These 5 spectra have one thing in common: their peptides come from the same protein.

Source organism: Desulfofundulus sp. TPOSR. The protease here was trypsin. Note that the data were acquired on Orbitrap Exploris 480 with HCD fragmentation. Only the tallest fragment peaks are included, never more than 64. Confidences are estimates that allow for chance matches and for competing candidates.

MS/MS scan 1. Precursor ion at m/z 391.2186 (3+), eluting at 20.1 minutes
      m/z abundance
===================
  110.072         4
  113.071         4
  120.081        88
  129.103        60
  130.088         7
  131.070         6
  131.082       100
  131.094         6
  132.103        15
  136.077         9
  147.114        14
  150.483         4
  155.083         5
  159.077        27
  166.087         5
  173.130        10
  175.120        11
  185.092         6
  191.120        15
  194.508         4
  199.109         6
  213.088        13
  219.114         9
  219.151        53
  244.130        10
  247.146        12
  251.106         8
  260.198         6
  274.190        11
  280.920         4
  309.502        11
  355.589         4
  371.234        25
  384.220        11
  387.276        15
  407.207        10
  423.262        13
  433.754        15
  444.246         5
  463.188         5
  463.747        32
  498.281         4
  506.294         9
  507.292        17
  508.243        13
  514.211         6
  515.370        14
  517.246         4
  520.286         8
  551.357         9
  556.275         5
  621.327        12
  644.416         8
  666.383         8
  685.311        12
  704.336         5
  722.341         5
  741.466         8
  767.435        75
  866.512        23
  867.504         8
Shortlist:
#1 SAFVTDKYLK, 99%
Identified fragments: 120.081 -> immonium F, 129.103 -> y1-H2O, 130.088 -> y1-NH3, 131.082 -> a2, 136.077 -> immonium Y, 147.114 -> y1, 159.077 -> b2, 191.120 -> internal-AF-CO, 219.114 -> internal-AF, 219.151 -> internal-FV-CO, 244.130 -> internal-DK, 247.146 -> internal-FV, 260.198 -> y2, 384.220 -> y6++, 423.262 -> y3, 433.754 -> y7++, 444.246 -> internal-VTDK, 498.281 -> y8-H2O++, 507.292 -> y8++, 508.243 -> internal-TDKY, 551.357 -> y4, 666.383 -> y5, 767.435 -> y6, 866.512 -> y7

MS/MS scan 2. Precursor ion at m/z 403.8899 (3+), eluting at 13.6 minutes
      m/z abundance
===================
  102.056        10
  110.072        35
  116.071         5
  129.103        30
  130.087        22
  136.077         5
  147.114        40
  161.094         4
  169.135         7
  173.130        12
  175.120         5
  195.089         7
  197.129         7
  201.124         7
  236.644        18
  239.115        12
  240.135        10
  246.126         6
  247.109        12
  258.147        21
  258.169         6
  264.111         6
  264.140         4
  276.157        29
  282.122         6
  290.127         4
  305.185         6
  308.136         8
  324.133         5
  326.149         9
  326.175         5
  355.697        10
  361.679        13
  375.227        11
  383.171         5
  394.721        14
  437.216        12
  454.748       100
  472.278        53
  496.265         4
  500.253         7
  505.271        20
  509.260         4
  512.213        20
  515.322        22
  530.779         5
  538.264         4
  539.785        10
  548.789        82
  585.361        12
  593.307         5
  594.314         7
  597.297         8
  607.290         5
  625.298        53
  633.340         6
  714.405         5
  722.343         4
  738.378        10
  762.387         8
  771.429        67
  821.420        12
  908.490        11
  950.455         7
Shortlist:
#1 LSTHGELPVEK, 99%
Identified fragments: 102.056 -> immonium E, 110.072 -> immonium H, 129.103 -> y1-H2O, 130.087 -> y1-NH3, 147.114 -> y1, 169.135 -> internal-PV-CO, 173.130 -> a2, 195.089 -> internal-HG, 197.129 -> internal-PV, 201.124 -> b2, 236.644 -> y4++, 239.115 -> internal-TH, 258.147 -> y2-H2O, 276.157 -> y2, 308.136 -> internal-STH-H2O, 324.133 -> internal-HGE, 326.149 -> internal-STH, 326.175 -> internal-PVE, 375.227 -> y3, 383.171 -> internal-STHG, 437.216 -> internal-HGEL, 454.748 -> y8++, 472.278 -> y4, 496.265 -> y9-H2O++, 505.271 -> y9++, 539.785 -> y10-H2O++, 548.789 -> y10++, 585.361 -> y5, 607.290 -> b6-H2O, 625.298 -> b6, 714.405 -> y6, 738.378 -> b7, 771.429 -> y7, 908.490 -> y8

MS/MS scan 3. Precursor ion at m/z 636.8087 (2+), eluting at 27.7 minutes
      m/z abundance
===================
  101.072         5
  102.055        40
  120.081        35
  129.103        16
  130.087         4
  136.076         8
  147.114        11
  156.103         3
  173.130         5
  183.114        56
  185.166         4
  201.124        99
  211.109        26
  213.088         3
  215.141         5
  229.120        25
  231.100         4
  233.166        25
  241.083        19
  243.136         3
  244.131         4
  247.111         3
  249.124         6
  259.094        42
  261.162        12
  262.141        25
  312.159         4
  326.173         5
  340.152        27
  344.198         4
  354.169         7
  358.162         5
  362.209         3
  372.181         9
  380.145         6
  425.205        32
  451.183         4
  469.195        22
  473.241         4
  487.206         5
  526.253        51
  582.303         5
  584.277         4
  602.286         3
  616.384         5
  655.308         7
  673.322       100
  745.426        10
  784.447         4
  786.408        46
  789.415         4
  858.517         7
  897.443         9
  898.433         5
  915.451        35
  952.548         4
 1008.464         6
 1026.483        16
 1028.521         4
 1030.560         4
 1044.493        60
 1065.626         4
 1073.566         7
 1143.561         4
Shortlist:
#1 EVEEIFTYDK, 99%
Identified fragments: 102.055 -> a1, 120.081 -> immonium F, 129.103 -> y1-H2O, 130.087 -> y1-NH3, 136.076 -> immonium Y, 147.114 -> y1, 201.124 -> a2, 211.109 -> b2-H2O, 215.141 -> internal-EI-CO, 229.120 -> b2, 231.100 -> internal-EE-CO, 233.166 -> internal-IF-CO, 241.083 -> internal-EE-H2O, 243.136 -> internal-EI, 244.131 -> y2-H2O, 249.124 -> internal-FT, 259.094 -> internal-EE, 261.162 -> internal-IF, 262.141 -> y2, 340.152 -> b3-H2O, 344.198 -> internal-IFT-H2O, 354.169 -> internal-EEI-H2O, 358.162 -> b3, 362.209 -> internal-IFT, 372.181 -> internal-EEI, 380.145 -> internal-TYD, 425.205 -> y3, 469.195 -> b4-H2O, 487.206 -> b4, 526.253 -> y4, 655.308 -> y5-H2O, 673.322 -> y5, 786.408 -> y6, 897.443 -> y7-H2O, 915.451 -> y7, 1026.483 -> y8-H2O, 1044.493 -> y8, 1143.561 -> y9

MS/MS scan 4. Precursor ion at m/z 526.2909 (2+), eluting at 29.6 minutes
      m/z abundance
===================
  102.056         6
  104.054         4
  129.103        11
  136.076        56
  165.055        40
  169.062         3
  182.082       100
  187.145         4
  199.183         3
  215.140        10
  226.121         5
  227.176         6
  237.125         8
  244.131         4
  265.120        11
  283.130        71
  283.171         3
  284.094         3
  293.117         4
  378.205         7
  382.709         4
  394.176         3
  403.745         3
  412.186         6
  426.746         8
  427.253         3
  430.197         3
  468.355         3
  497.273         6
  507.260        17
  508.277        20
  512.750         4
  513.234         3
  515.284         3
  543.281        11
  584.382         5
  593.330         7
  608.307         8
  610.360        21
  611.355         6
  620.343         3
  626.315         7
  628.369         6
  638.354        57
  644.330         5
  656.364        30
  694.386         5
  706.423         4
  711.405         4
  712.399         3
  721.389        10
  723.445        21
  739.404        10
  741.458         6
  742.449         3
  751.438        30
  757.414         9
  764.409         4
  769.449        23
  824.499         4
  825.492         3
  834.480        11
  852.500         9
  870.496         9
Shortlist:
#1 EGDKLLLTY, 99%
Identified fragments: 102.056 -> a1, 136.076 -> immonium Y, 169.062 -> b2-H2O, 182.082 -> y1, 187.145 -> internal-LT-CO, 199.183 -> internal-LL-CO, 215.140 -> internal-LT, 227.176 -> internal-LL, 244.131 -> internal-DK, 265.120 -> y2-H2O, 283.130 -> y2, 284.094 -> b3-H2O, 378.205 -> y3-H2O, 412.186 -> b4-H2O, 426.746 -> b8-H2O++, 430.197 -> b4, 468.355 -> internal-KLLL, 515.284 -> a5, 543.281 -> b5, 628.369 -> a6, 638.354 -> b6-H2O, 656.364 -> b6, 741.458 -> a7, 751.438 -> b7-H2O, 769.449 -> b7, 870.496 -> b8

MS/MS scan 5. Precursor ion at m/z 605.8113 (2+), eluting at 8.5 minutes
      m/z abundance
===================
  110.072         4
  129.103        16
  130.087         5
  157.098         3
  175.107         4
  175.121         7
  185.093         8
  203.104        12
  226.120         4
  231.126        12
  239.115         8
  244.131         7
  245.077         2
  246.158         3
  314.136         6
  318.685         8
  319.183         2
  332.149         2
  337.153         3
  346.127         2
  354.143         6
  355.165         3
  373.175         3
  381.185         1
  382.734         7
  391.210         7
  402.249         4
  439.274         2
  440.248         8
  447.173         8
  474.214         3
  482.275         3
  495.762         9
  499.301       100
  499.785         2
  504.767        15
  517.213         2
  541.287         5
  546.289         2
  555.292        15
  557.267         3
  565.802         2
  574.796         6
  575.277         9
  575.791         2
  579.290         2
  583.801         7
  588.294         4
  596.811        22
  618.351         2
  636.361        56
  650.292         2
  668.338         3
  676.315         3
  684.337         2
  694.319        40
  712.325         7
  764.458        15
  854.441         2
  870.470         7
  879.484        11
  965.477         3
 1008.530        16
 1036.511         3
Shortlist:
#1 TTEDKHPGVAR, 90%
Identified fragments: 110.072 -> immonium H, 129.103 -> internal-GV-CO, 157.098 -> internal-GV, 175.107 -> a2, 175.121 -> y1, 185.093 -> b2-H2O, 203.104 -> b2, 244.131 -> internal-DK, 245.077 -> internal-ED, 246.158 -> y2, 314.136 -> b3-H2O, 318.685 -> y6++, 332.149 -> b3, 346.127 -> internal-TED, 355.165 -> internal-EDK-H2O, 373.175 -> internal-EDK, 382.734 -> y7++, 391.210 -> internal-HPGV, 402.249 -> y4, 440.248 -> y8++, 447.173 -> b4, 482.275 -> y5-NH3, 495.762 -> y9-H2O++, 499.301 -> y5, 504.767 -> y9++, 546.289 -> y10-H2O++, 555.292 -> y10++, 557.267 -> b5-H2O, 575.277 -> b5, 596.811 -> precursor-H2O++, 636.361 -> y6, 684.337 -> a6, 694.319 -> b6-H2O, 712.325 -> b6, 764.458 -> y7, 879.484 -> y8, 965.477 -> b9, 1008.530 -> y9, 1036.511 -> b10

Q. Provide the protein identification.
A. sulfate adenylyltransferase (SAMN02745219_03055, A0A1M6L4S9, Desulfofundulus thermosubterraneus).

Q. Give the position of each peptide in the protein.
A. EGDKLLLTY (96-104), EVEEIFTYDK (113-122), TTEDKHPGVAR (132-142), LSTHGELPVEK (211-221), SAFVTDKYLK (398-407).

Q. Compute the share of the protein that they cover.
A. A total of 51 of 420 residues (12%).